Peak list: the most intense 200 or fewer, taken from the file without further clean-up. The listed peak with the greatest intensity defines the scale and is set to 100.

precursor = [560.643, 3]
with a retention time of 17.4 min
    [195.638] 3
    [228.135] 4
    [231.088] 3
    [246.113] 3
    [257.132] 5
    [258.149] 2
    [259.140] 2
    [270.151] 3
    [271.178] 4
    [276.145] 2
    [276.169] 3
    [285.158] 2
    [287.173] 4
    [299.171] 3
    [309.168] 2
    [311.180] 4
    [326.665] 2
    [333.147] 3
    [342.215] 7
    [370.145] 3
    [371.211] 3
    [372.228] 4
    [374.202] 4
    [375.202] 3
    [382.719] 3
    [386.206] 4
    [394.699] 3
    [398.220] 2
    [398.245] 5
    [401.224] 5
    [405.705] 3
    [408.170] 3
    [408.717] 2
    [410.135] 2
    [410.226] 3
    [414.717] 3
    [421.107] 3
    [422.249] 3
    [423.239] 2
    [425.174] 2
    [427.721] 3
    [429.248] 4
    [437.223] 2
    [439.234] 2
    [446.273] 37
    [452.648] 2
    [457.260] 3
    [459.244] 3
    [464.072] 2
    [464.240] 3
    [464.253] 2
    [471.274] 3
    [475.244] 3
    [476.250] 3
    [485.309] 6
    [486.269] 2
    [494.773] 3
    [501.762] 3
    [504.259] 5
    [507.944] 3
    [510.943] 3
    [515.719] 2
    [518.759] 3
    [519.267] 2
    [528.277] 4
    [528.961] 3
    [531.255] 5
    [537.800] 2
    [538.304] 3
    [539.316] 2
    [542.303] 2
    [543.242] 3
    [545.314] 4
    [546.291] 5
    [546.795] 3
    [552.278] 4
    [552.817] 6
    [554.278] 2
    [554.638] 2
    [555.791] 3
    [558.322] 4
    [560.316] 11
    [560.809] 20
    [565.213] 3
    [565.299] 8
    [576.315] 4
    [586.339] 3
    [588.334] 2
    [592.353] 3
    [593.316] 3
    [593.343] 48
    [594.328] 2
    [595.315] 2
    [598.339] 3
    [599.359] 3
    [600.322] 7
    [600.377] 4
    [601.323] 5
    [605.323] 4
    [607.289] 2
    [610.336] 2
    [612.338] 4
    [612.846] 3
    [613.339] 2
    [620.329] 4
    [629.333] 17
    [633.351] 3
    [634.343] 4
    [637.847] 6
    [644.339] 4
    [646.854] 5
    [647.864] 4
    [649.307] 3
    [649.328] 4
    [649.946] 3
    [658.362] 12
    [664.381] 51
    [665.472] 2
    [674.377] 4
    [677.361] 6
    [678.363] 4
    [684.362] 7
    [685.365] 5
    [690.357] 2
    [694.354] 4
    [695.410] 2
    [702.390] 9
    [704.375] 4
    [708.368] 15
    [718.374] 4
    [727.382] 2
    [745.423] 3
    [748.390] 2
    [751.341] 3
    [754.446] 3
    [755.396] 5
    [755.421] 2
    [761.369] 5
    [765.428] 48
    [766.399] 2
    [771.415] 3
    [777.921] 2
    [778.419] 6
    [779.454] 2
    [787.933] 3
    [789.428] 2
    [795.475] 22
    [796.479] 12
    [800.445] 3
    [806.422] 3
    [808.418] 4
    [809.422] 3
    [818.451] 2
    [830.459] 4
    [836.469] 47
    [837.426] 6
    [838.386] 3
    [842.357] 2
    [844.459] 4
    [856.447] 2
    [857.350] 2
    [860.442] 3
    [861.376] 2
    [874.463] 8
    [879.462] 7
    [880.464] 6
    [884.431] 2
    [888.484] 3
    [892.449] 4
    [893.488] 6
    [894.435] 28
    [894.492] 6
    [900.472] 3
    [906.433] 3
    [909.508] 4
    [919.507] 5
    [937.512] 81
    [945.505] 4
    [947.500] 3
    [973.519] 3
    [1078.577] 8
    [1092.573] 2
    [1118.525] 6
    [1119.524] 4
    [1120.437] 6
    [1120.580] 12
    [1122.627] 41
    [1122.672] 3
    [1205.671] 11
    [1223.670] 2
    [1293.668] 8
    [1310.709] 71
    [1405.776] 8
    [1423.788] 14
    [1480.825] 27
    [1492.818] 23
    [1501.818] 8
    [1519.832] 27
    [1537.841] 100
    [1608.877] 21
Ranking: {"AAGGLSTK[Carbamidomethyl]TATAFGITR": "90%"}
Explained intensity: 50%
Cleavages seen: 14 of 16
Observed mass: 1678.907 Da
Stretches of unproven order: G14-I15, T16-R17
What each peak is:
- 276.169: y2 +TR
- 446.273: y4 +GI
- 593.343: y5 +F
- 664.381: y6 +A
- 765.428: y7 +T
- 836.469: y8 +A
- 937.512: y9 +T
- 1122.627: y10 +K[Carbamidomethyl]
- 1223.670: y11 +T
- 612.338: y11(2+)
- 1310.709: y12 +S
- 1423.788: y13 +L
- 1480.825: y14 +G
- 1537.841: y15 +G
- 1608.877: y16 +A
- 844.459: b9
- 259.140: y2-NH3
- 372.228: y3-NH3
- 429.248: y4-NH3
- 576.315: y5-NH3
- 748.390: y7-NH3
- 818.451: y8-H2O
- 410.226: y8-NH3(2+)
- 919.507: y9-H2O
- 552.817: y10-H2O(2+)
- 1205.671: y11-H2O
- 1293.668: y12-NH3
- 646.854: y12-H2O(2+)
- 1405.776: y13-H2O
- 1519.832: y15-H2O
- 439.234: b6-H2O
- 554.638: precursor-H2O(3+)
- 228.135: internal-GGL
- 287.173: internal-TK[Carbamidomethyl]
- 299.171: internal-AGGL
- 374.202: internal-STK[Carbamidomethyl]
- 612.846: y11(2+) isotope

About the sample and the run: The digesting enzyme was trypsin. The instrument used was timsTOF Pro.